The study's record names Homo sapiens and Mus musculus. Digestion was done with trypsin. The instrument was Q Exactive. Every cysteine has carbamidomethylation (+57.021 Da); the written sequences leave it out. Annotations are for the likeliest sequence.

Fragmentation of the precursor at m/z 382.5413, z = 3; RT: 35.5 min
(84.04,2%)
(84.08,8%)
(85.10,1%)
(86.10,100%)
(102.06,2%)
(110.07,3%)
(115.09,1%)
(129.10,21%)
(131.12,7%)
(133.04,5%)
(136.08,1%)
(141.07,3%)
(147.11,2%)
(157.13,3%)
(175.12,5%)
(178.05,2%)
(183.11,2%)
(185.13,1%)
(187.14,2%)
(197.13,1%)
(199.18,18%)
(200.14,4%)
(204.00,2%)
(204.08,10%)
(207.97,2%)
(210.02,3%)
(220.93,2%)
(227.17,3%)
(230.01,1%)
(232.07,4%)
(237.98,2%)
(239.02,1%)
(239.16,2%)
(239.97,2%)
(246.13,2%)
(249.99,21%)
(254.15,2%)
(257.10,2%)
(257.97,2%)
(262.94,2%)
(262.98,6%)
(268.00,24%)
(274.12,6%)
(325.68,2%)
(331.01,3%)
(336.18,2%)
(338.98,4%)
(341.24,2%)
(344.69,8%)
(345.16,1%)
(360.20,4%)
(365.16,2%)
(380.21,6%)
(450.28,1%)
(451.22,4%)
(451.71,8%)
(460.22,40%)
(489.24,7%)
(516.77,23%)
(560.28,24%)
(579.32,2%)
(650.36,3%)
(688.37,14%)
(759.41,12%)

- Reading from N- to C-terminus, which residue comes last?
  Arginine, i.e. R.

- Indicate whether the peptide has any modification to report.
  No, nothing to report.

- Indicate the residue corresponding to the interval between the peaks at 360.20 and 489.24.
  The gap comes to 129.04. The residue that fits is glutamate (E), residue mass 129.04.

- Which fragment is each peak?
  175.12 = y1 | 360.20 = y3 | 489.24 = y4 | 560.28 = y5 | 688.37 = y6 | 344.69 = y6^2 | 759.41 = y7 | 380.21 = y7^2 | 460.22 = y8^2 | 516.77 = y9^2 | 227.17 = b2 | 336.18 = y6-17^2 | 451.22 = y8-18^2 | 451.71 = y8-17^2 | 199.18 = a2 | 200.14 = int. AK | 204.08 = int. CA-28 | 232.07 = int. CA | 246.13 = int. LC-28 | 274.12 = int. LC | 84.04 = immonium E-18 | 84.08 = immonium K-17 | 86.10 = immonium L/I | 102.06 = immonium E | 133.04 = immonium C(cam)

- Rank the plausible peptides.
  ILCAKAENAR, near certain

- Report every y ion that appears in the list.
  y1, y3, y4, y5, y6, y7, y8 and y9.

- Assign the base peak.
  The peak at m/z 86.10 is the ion immonium L/I, which here means the immonium ion of leucine or isoleucine.

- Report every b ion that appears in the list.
  b2.